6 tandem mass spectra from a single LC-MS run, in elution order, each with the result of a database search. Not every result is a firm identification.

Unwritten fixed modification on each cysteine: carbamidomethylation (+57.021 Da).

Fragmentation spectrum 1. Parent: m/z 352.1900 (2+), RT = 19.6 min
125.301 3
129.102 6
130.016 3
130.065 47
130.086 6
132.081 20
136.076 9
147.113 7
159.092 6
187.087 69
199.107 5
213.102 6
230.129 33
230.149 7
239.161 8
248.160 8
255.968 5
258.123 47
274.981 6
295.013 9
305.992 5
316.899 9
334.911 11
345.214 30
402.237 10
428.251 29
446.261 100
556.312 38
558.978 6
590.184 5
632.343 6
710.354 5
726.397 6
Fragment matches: y1+ +K 147.113, y2+ +T 248.160, y3+ +P 345.214, y4+ +T 446.261, y5+ +W 632.343, b2+ +AW 258.123, y1-H2O+ 129.102, y1-NH3+ 130.086, y2-H2O+ 230.149, y4-H2O+ 428.251, a2+ 230.129, int TP 199.107, imm. W 159.092
Match: AWTPTK, 0.90
Modifications: none | Precursor mass error: -6.6 ppm | Matched intensity: 51% | Observed mass: 702.365 Da | Stretches of unproven order: none

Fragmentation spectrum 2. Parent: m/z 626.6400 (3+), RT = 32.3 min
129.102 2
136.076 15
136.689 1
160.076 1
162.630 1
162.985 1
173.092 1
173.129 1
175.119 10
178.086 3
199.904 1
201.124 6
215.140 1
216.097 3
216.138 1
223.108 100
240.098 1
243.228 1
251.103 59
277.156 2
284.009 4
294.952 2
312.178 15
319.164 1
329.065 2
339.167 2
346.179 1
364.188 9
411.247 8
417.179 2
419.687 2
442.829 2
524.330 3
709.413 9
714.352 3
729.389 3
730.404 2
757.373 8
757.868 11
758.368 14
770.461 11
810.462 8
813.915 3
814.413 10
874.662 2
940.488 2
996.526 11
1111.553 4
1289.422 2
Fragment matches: y1+ +R 175.119, y2+ +H 312.178, y3+ +V 411.247, y4+ +L 524.330, y6+ +GQ 709.413, y7+ +T 810.462, y9+ +GE 996.526, y10+ +N[+0.9840] 1111.553, y13++ +SQT 714.352, y14++ +S 757.868, y15++ +I 814.413, b2+ +SY 251.103, b3+ +I 364.188, b3-H2O+ 346.179, a2+ 223.108, int IS-CO 173.129, int IS 201.124, int SQ 216.097, int YI 277.156, imm. Y 136.076, y14++ M+1 758.368
Match: SYISSQTN[+0.9840]GETGQLVHR, 0.98
Modifications: deamidation on N8 | Precursor mass error: +3.5 ppm | Matched intensity: 82% | Observed mass: 1876.898 Da | Stretches of unproven order: S1-Y2, S5-T7, G9-E10, G12-Q13

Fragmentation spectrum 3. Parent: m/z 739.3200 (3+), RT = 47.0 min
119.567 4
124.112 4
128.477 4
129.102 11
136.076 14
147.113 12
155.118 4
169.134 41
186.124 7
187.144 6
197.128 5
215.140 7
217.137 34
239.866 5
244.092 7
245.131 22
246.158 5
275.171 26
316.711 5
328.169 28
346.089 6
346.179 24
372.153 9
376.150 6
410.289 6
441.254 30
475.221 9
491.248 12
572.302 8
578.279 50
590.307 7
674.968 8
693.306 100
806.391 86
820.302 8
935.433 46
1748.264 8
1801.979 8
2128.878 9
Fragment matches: y1+ +K 147.113, y3+ +GA 275.171, y5+ +TD 491.248, y6+ +S 578.279, y7+ +D 693.306, y8+ +L 806.391, y9+ +E 935.433, b2+ +LM 245.131, b3+ +T 346.179, b5+ +IM 590.307, y1-H2O+ 129.102, b3-H2O+ 328.169, b4-H2O+ 441.254, a2+ 217.137, int TI-CO 187.144, int TI-H2O 197.128, int TI 215.140, int DQ 244.092
Match: LMTIMDSMN[+0.9840]DQELDSTDGAK, 0.50 or LMTIMDSMNDQELDSTDGAK picked at isotope +1, 0.35 or LMTIMDSMNDQ[+0.9840]ELDSTDGAK, 0.10
Observed mass: 2214.938 Da

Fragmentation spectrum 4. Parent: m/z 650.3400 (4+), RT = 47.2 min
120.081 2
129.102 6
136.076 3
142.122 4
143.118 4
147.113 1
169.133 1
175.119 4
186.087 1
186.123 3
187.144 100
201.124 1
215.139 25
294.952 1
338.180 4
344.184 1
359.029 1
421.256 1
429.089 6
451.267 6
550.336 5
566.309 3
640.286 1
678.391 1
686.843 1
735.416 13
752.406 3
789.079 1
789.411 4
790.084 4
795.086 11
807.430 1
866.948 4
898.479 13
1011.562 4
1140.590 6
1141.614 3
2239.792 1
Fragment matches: y1+ +R 175.119, y2+ +Y 338.180, y3+ +L 451.267, y4+ +V 550.336, y5+ +Q 678.391, y6+ +G 735.416, y7+ +Y 898.479, y8+ +L 1011.562, b2+ +TI 215.139, b3+ +E 344.184, a2+ 187.144, int GQ 186.087, imm. Y 136.076
Match: TIESAN[+0.9840]QQTDKLKELYGQVLYR, 0.40 or TIESANQ[+0.9840]QTDKLKELYGQVLYR, 0.30 or TIESANQQ[+0.9840]TDKLKELYGQVLYR, 0.25
Too few site-determining ions to place the modification firmly.
Observed mass: 2597.331 Da

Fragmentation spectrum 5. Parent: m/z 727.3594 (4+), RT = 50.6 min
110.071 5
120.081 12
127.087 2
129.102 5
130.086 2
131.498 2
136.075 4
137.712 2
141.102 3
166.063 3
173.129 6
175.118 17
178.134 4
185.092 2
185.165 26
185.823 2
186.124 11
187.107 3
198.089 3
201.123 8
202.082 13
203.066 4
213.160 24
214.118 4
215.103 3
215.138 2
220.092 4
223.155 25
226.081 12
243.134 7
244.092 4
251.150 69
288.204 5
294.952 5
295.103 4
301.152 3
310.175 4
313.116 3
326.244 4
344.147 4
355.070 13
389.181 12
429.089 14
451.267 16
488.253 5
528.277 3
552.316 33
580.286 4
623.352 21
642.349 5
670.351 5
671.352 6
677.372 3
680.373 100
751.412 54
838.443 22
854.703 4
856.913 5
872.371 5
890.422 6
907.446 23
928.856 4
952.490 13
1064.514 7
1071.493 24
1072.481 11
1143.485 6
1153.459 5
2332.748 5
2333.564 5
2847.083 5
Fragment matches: y1+ +R 175.118, y2+ +I 288.204, y3+ +Y 451.267, y4+ +T 552.316, y5+ +A 623.352, y6+ +G 680.373, y7+ +A 751.412, y8+ +S 838.443, y9+ +N 952.490, b2+ +HL 251.150, b16++ 856.913, a2+ 223.155, int SL-CO 173.129, int PS 185.092, int VD-CO 187.107, int SL 201.123, int NS 202.082, int SD 203.066, int VD 215.103, int LE-CO 215.138, int EN-H2O 226.081, int LE 243.134, int EN 244.092, int AGAT 301.152, int DVE 344.147, imm. H 110.071, imm. Y 136.075
Match: HLPSSDSM[+15.9949]SLKVDVEALENSAGATYIR, 0.90
Modifications: oxidation on M8 | Precursor mass error: -1.5 ppm | Matched intensity: 60% | Observed mass: 2905.408 Da | Stretches of unproven order: H1-L2, P3-A16, L17-E18

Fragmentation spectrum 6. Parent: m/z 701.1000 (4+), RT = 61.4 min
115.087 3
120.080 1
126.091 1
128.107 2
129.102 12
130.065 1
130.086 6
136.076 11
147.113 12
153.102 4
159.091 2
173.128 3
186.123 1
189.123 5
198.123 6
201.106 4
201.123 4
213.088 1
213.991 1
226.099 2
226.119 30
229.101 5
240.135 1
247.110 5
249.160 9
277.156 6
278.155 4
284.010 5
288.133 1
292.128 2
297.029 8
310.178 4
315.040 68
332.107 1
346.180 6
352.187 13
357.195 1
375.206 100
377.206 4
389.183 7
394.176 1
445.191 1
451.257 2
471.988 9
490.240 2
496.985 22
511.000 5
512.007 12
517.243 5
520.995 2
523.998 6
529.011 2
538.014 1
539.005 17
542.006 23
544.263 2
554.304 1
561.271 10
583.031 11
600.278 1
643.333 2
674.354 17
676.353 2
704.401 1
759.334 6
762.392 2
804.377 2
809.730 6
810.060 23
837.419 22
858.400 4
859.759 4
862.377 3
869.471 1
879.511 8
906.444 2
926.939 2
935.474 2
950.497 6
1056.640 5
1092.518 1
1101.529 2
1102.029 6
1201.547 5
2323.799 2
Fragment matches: y1+ +K 147.113, y2+ +M 278.155, y3+ +P 375.206, y4+ +D 490.240, y5+ +A 561.271, y6+ +L 674.354, y7+ +Y 837.419, y8+ +L 950.497, y19+++ 762.392, b2+ +PQ 226.119, b3+ +Y 389.183, b4+ +Q 517.243, b6+ +TW 804.377, b14++ 862.377, b20+++ 809.730, y1-H2O+ 129.102, y1-NH3+ 130.086, y3-H2O+ 357.195, b5-H2O+ 600.278, a2+ 198.123, imm. F 120.080, imm. Y 136.076, imm. W 159.091
Match: PQYQTWEEFSRAAEKLYLADPMK, 0.90
Modifications: none | Precursor mass error: +6.4 ppm | Matched intensity: 42% | Observed mass: 2800.371 Da | Stretches of unproven order: P1-Q2, T5-W6, E7-E14

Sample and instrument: The material is from Homo sapiens. For digestion, trypsin was used. Spectra were acquired by HCD fragmentation.